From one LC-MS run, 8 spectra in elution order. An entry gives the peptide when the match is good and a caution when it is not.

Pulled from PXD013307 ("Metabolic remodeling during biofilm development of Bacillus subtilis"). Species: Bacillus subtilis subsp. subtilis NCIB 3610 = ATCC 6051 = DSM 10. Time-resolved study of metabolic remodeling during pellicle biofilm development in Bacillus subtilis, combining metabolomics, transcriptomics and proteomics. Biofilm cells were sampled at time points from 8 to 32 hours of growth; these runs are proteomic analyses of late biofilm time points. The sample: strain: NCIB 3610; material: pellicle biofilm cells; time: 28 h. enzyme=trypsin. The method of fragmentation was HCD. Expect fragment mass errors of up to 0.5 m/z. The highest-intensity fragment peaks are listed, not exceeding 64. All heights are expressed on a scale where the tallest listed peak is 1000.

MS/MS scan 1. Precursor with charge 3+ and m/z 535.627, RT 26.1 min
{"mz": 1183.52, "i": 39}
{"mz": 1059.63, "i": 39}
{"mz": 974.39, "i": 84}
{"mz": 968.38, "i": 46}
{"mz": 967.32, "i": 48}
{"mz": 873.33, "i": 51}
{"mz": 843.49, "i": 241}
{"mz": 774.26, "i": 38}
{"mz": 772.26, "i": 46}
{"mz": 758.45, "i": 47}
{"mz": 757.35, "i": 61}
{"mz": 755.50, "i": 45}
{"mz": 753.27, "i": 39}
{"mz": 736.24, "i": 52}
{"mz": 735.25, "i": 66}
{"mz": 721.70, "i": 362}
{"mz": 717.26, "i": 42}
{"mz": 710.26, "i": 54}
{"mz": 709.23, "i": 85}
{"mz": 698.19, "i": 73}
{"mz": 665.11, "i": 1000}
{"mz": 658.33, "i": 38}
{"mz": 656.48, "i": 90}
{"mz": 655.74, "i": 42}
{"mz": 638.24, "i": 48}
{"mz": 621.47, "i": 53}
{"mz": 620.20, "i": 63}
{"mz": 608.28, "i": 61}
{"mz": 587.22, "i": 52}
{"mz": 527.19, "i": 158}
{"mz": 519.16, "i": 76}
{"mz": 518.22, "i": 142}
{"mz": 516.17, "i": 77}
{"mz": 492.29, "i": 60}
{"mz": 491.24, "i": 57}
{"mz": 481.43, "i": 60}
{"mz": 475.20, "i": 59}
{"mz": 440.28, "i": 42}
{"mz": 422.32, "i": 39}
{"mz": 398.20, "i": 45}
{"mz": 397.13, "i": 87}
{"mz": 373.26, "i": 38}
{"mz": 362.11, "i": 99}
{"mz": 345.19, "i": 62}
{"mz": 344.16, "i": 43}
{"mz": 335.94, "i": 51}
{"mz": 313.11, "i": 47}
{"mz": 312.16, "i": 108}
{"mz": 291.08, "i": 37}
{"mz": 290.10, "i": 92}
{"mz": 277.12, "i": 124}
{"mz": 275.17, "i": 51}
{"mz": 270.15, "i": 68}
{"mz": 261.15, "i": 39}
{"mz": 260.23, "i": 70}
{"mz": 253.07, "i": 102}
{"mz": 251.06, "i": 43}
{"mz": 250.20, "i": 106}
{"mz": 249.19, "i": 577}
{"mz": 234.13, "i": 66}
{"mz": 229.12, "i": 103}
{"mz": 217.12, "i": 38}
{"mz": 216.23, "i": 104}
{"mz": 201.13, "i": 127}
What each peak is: {"843.49": "y7", "422.32": "y7(2+)", "1059.63": "b9", "665.11": "b11(2+)", "277.12": "b2-18", "721.70": "b12-17(2+)", "249.19": "b6-18(3+) or b6-17(3+)"}
Leading candidate: M(+15.99)M(+15.99)KKPNAIIRNEK
Conf.: 35%
Runners-up: another sequence or form 65%

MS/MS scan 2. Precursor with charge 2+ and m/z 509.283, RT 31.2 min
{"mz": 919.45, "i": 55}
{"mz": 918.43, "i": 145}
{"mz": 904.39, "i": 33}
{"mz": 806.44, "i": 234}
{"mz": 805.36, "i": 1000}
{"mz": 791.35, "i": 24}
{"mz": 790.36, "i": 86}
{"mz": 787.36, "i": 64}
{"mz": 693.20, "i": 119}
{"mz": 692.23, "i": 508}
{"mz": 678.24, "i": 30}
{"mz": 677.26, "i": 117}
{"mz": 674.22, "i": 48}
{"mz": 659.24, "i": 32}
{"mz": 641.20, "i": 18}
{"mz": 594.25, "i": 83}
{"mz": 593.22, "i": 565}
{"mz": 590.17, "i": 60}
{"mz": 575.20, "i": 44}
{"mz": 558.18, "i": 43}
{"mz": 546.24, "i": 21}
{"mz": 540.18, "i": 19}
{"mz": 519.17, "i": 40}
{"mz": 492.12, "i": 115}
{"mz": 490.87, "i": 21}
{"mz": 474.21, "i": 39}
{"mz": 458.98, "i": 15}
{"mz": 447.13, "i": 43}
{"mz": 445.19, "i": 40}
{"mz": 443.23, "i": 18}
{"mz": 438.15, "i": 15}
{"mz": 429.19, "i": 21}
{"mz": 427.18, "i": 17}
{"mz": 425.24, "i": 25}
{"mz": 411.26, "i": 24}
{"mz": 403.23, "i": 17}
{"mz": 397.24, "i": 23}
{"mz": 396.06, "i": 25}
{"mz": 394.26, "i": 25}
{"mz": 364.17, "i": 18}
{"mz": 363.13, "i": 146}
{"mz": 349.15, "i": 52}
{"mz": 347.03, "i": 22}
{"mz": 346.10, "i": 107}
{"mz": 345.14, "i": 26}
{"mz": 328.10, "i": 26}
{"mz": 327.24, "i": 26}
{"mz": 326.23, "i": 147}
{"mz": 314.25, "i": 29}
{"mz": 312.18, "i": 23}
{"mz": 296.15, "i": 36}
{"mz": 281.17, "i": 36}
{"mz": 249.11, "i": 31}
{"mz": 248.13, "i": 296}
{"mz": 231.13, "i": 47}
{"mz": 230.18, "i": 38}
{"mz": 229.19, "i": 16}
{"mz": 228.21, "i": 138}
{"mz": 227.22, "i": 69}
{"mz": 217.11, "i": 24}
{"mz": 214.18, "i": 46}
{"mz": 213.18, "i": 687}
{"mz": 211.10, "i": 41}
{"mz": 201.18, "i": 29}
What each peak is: no ion series assigned
Leading candidate: not identified

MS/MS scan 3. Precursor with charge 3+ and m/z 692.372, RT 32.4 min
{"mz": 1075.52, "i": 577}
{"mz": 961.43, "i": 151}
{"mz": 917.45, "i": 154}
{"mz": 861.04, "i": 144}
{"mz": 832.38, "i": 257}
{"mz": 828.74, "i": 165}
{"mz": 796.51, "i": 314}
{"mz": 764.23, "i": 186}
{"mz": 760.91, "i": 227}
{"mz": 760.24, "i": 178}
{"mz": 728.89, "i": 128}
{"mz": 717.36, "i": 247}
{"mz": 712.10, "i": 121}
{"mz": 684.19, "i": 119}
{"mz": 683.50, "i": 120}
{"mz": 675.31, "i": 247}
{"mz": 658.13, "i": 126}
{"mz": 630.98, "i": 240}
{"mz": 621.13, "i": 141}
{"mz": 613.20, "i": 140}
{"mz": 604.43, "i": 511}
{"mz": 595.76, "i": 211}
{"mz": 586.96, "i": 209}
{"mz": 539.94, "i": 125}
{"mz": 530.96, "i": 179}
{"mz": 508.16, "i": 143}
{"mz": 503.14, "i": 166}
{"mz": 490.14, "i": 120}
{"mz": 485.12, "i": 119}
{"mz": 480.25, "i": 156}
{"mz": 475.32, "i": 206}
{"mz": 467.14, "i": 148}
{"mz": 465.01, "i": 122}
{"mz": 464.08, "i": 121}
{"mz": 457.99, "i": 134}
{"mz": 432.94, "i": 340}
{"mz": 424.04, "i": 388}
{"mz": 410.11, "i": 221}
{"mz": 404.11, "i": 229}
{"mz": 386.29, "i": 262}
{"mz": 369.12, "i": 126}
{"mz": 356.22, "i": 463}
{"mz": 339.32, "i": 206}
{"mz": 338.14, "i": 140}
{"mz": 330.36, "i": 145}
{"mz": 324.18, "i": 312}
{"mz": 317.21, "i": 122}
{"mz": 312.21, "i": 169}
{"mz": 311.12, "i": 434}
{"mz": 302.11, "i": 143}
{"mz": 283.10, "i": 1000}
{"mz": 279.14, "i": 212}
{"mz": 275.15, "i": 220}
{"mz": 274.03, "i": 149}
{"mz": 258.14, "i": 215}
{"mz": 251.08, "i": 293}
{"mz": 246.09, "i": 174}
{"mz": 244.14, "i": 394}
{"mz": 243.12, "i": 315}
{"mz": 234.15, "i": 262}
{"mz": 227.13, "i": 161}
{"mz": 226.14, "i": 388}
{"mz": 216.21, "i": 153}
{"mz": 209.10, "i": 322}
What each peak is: no ion series assigned
Leading candidate: unidentified

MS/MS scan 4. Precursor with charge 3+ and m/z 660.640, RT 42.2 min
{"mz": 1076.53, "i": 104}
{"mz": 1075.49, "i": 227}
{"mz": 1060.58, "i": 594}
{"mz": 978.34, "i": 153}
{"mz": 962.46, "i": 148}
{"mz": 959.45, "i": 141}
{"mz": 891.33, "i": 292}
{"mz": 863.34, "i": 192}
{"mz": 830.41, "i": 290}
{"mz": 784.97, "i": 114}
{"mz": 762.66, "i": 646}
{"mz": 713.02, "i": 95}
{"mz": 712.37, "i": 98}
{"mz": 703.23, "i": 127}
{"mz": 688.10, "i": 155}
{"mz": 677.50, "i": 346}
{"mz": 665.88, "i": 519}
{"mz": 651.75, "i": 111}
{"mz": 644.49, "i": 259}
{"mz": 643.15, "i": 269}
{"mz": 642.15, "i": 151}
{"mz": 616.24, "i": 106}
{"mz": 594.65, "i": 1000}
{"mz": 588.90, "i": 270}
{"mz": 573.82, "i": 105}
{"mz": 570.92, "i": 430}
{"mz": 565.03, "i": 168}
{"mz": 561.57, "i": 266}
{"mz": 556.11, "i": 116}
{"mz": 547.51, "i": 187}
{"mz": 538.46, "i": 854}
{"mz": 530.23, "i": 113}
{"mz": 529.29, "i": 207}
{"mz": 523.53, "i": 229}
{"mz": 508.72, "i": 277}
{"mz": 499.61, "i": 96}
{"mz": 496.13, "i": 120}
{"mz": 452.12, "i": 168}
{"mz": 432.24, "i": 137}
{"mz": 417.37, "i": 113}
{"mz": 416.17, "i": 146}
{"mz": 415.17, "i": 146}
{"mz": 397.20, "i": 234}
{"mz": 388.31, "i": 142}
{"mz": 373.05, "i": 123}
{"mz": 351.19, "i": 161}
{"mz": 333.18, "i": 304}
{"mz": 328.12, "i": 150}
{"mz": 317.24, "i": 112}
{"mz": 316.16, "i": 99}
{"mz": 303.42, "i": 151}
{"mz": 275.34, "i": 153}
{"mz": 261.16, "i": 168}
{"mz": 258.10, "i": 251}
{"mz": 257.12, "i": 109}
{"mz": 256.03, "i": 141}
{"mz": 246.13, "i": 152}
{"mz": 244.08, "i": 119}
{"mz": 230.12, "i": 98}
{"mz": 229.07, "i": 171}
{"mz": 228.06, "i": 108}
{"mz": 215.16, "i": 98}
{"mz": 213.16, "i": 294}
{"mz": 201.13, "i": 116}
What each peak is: no ion series assigned
Leading candidate: none found

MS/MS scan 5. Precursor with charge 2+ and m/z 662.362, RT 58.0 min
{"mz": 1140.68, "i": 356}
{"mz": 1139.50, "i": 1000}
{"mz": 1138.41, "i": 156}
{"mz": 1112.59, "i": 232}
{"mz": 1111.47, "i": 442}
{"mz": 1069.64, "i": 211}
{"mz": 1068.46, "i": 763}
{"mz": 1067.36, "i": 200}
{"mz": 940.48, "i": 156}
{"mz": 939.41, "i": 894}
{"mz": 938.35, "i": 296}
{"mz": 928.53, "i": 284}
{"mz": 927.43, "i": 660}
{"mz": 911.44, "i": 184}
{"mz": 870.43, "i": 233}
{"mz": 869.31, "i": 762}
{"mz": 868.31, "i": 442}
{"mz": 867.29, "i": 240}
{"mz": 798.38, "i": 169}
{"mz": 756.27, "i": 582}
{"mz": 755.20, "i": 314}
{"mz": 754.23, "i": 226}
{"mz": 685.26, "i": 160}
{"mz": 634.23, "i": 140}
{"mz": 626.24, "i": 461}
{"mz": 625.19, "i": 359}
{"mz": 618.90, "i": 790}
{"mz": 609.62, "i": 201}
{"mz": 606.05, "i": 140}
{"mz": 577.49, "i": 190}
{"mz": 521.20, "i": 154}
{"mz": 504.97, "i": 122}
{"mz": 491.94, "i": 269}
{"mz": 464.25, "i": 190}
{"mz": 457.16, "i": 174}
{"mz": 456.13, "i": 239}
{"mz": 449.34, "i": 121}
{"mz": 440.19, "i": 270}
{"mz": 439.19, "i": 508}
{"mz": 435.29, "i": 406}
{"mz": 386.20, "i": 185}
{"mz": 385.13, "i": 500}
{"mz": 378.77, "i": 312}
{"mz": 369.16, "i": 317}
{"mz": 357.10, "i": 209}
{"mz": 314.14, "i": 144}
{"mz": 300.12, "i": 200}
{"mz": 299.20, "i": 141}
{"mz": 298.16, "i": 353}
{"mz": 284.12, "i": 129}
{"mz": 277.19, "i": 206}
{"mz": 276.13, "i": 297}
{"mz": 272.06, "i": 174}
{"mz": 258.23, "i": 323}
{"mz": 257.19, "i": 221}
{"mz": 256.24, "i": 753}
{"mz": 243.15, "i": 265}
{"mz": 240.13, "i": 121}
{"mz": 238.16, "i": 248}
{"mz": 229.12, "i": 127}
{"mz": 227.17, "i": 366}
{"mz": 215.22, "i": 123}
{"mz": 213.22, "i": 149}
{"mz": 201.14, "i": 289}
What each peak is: no ion series assigned
Leading candidate: no confident match

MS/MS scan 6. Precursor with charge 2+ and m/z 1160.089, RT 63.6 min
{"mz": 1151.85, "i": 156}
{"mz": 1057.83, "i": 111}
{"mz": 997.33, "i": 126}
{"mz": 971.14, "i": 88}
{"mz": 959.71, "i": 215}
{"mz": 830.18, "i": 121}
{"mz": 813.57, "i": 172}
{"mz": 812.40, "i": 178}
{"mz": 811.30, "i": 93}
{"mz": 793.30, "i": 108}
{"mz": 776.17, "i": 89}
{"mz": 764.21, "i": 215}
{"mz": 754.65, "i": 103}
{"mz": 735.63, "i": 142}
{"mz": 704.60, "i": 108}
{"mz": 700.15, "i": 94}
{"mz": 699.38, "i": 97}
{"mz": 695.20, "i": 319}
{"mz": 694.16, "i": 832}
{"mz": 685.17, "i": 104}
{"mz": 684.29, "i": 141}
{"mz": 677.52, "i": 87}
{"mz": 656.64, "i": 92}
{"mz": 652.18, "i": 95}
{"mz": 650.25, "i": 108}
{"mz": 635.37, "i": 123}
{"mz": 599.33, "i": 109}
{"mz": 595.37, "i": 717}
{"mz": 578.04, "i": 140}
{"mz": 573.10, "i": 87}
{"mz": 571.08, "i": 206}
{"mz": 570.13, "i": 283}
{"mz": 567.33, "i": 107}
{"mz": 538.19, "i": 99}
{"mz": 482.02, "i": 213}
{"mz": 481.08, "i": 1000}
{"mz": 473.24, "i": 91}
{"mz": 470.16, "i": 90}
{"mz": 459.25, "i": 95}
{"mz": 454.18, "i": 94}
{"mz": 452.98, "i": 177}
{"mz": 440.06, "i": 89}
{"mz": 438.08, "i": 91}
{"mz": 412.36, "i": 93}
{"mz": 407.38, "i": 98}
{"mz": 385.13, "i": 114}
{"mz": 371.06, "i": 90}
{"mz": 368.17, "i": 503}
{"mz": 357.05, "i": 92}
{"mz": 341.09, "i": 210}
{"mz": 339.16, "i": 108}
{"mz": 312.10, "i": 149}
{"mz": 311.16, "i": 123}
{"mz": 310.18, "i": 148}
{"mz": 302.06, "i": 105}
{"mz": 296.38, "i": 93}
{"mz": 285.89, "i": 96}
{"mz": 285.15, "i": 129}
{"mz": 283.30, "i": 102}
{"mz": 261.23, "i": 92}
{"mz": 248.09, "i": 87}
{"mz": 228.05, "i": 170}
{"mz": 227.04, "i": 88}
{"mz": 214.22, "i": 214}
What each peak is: no ion series assigned
Leading candidate: no peptide assigned

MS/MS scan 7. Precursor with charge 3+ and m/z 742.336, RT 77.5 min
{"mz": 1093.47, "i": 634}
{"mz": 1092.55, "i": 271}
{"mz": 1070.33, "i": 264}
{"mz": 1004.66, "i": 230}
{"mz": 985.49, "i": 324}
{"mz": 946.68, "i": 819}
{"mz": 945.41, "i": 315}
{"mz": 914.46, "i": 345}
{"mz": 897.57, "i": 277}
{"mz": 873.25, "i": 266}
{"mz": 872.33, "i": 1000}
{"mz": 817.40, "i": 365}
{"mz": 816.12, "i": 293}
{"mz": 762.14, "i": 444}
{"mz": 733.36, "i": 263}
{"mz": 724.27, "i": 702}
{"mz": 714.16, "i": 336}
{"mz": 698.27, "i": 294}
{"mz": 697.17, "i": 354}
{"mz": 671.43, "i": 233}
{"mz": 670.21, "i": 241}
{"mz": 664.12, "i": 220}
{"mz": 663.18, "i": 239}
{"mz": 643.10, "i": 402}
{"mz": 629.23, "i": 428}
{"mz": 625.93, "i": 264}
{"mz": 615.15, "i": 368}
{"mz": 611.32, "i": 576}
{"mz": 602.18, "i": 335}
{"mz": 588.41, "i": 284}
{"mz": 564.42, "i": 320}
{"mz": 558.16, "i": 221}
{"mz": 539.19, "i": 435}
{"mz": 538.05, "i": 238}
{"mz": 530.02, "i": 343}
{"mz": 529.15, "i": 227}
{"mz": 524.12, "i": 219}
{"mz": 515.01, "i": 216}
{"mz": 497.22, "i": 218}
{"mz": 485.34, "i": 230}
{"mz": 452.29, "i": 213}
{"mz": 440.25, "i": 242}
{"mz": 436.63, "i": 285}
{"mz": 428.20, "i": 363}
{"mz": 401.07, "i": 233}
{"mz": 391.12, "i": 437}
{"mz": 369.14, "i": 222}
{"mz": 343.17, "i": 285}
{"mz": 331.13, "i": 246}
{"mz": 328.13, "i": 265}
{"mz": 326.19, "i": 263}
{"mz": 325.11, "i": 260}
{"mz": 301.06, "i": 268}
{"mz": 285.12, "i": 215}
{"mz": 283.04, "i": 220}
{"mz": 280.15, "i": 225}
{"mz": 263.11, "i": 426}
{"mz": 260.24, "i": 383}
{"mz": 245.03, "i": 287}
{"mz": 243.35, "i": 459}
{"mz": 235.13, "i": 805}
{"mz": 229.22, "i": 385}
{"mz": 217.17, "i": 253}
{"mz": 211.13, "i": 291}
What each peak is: no ion series assigned
Leading candidate: no peptide assigned

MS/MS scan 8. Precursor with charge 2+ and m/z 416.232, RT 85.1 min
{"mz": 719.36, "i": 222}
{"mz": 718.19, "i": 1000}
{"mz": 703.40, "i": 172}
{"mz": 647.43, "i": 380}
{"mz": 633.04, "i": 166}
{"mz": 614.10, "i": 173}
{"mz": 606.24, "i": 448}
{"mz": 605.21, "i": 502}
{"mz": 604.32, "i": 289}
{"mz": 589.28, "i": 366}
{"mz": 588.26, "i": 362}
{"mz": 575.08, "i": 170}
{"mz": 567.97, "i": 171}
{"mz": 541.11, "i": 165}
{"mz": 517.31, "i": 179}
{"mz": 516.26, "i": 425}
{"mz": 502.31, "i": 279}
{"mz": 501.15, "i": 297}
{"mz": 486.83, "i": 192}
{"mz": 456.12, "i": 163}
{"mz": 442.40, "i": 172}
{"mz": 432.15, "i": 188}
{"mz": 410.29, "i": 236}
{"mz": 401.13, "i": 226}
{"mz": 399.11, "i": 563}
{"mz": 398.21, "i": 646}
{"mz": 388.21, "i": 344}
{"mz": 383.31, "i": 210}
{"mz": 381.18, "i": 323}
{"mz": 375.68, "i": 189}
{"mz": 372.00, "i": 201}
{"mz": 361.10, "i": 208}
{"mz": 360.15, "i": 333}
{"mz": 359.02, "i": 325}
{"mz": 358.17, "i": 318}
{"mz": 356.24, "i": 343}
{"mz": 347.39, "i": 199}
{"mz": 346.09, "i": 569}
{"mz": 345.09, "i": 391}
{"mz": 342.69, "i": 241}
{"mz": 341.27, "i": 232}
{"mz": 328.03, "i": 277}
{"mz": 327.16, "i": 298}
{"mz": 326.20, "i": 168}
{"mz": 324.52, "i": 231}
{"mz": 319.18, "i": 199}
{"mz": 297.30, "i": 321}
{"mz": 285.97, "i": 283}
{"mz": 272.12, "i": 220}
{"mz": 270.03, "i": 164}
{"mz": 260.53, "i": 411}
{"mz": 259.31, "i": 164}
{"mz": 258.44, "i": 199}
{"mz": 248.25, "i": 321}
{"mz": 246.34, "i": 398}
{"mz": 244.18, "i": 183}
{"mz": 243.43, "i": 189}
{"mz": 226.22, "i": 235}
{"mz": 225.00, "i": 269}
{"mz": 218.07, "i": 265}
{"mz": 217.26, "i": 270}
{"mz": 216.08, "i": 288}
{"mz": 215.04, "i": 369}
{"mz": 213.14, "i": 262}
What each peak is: no ion series assigned
Leading candidate: unknown